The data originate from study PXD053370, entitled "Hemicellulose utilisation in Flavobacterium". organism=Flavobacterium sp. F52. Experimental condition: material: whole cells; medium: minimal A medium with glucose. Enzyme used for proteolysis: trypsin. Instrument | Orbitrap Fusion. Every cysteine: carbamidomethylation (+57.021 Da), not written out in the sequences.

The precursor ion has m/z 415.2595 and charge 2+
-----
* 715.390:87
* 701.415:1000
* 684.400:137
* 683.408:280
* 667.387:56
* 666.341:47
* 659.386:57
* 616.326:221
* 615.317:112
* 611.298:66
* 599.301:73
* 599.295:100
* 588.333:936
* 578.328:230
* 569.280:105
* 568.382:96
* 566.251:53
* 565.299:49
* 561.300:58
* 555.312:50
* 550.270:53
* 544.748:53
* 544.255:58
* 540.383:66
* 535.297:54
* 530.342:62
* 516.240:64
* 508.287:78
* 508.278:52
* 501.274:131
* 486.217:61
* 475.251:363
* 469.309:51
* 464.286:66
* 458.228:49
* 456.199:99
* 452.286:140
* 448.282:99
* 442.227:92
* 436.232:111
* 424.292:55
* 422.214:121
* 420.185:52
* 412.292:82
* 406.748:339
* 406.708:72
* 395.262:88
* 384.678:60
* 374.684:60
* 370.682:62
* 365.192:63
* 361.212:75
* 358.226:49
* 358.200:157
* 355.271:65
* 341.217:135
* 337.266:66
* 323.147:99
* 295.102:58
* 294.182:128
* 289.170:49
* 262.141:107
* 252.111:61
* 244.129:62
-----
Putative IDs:
* KLLNVDK, very strong, 99%
Mods: none
Mass error: -3.0 ppm
Matched intensity: 52%
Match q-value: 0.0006
Observed mass: 828.504 Da
Assignments:
-----
* 715.390:87 = none
* 701.415:1000 = y6
* 684.400:137 = y6-NH3
* 683.408:280 = b6
* 667.387:56 = none
* 666.341:47 = none
* 659.386:57 = none
* 616.326:221 = none
* 615.317:112 = none
* 611.298:66 = none
* 599.301:73 = none
* 599.295:100 = none
* 588.333:936 = y5
* 578.328:230 = none
* 569.280:105 = none
* 568.382:96 = b5
* 566.251:53 = none
* 565.299:49 = none
* 561.300:58 = none
* 555.312:50 = none
* 550.270:53 = none
* 544.748:53 = none
* 544.255:58 = none
* 540.383:66 = a5
* 535.297:54 = none
* 530.342:62 = none
* 516.240:64 = none
* 508.287:78 = none
* 508.278:52 = none
* 501.274:131 = none
* 486.217:61 = none
* 475.251:363 = y4
* 469.309:51 = b4
* 464.286:66 = none
* 458.228:49 = y4-NH3
* 456.199:99 = none
* 452.286:140 = b4-NH3
* 448.282:99 = none
* 442.227:92 = internal LNVD
* 436.232:111 = none
* 424.292:55 = none
* 422.214:121 = none
* 420.185:52 = none
* 412.292:82 = none
* 406.748:339 = parent-NH3++
* 406.708:72 = none
* 395.262:88 = none
* 384.678:60 = none
* 374.684:60 = none
* 370.682:62 = none
* 365.192:63 = none
* 361.212:75 = y3
* 358.226:49 = none
* 358.200:157 = none
* 355.271:65 = b3
* 341.217:135 = internal LLN
* 337.266:66 = b3-H2O
* 323.147:99 = none
* 295.102:58 = none
* 294.182:128 = none
* 289.170:49 = none
* 262.141:107 = y2
* 252.111:61 = none
* 244.129:62 = y2-H2O
-----
Another precursor seems to contribute: IHNAVFK (2+), giving 294.182 is y2 | 365.192 is b3 | 436.232 is b4 | 464.286 is y4 | 535.297 is b5 | 578.328 is y5 | 715.390 is y6